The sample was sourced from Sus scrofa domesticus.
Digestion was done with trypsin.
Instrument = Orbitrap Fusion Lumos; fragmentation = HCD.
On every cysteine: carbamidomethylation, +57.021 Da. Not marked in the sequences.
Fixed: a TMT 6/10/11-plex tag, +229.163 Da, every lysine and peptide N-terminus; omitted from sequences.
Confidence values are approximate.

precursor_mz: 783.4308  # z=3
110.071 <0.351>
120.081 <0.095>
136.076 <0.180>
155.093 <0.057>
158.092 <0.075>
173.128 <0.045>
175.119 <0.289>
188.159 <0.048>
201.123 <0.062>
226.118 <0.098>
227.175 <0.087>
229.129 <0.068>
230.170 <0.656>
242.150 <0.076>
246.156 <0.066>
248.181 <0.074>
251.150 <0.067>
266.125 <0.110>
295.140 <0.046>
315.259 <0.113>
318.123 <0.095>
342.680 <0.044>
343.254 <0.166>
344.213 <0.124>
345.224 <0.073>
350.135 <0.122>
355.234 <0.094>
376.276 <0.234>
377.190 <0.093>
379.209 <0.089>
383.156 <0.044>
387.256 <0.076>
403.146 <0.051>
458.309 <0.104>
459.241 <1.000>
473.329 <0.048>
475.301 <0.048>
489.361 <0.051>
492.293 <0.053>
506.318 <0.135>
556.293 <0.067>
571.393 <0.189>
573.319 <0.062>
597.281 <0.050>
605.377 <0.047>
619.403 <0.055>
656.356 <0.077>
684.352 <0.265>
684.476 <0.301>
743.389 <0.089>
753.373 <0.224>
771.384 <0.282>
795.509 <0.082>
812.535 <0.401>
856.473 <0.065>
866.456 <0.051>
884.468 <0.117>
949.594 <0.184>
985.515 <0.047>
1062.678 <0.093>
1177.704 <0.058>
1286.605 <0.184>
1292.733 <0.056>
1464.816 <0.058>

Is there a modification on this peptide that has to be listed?
No modifications to list.

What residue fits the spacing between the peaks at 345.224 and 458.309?
Observed difference: 113.085. Matching residue: leucine or isoleucine (L/I). Residue mass: 113.084.

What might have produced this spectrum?
NDPQSITADDLHQLLIVAR
Assignment confidence: 99%

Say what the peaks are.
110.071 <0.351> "imm. H"
120.081 <0.095> "?"
136.076 <0.180> "?"
155.093 <0.057> "?"
158.092 <0.075> "y1-NH3"
173.128 <0.045> "SI-CO internal"
175.119 <0.289> "y1"
188.159 <0.048> "?"
201.123 <0.062> "SI internal"
226.118 <0.098> "PQ internal"
227.175 <0.087> "LL internal"
229.129 <0.068> "y2-NH3"
230.170 <0.656> "whole tag"
242.150 <0.076> "QL internal"
246.156 <0.066> "y2"
248.181 <0.074> "?"
251.150 <0.067> "LH internal"
266.125 <0.110> "HQ internal"
295.140 <0.046> "?"
315.259 <0.113> "?"
318.123 <0.095> "?"
342.680 <0.044> "?"
343.254 <0.166> "?"
344.213 <0.124> "b1"
345.224 <0.073> "y3"
350.135 <0.122> "?"
355.234 <0.094> "QLL internal"
376.276 <0.234> "?"
377.190 <0.093> "?"
379.209 <0.089> "LHQ internal"
383.156 <0.044> "?"
387.256 <0.076> "?"
403.146 <0.051> "TADD internal"
458.309 <0.104> "y4"
459.241 <1.000> "b2"
473.329 <0.048> "?"
475.301 <0.048> "y8++"
489.361 <0.051> "?"
492.293 <0.053> "LHQL internal"
506.318 <0.135> "?"
556.293 <0.067> "b3"
571.393 <0.189> "y5"
573.319 <0.062> "?"
597.281 <0.050> "?"
605.377 <0.047> "?"
619.403 <0.055> "?"
656.356 <0.077> "a4"
684.352 <0.265> "b4"
684.476 <0.301> "y6"
743.389 <0.089> "a5"
753.373 <0.224> "b5-H2O"
771.384 <0.282> "b5"
795.509 <0.082> "y7-NH3"
812.535 <0.401> "y7"
856.473 <0.065> "a6"
866.456 <0.051> "b6-H2O"
884.468 <0.117> "b6"
949.594 <0.184> "y8"
985.515 <0.047> "b7"
1062.678 <0.093> "y9"
1177.704 <0.058> "y10"
1286.605 <0.184> "b10"
1292.733 <0.056> "y11"
1464.816 <0.058> "y13"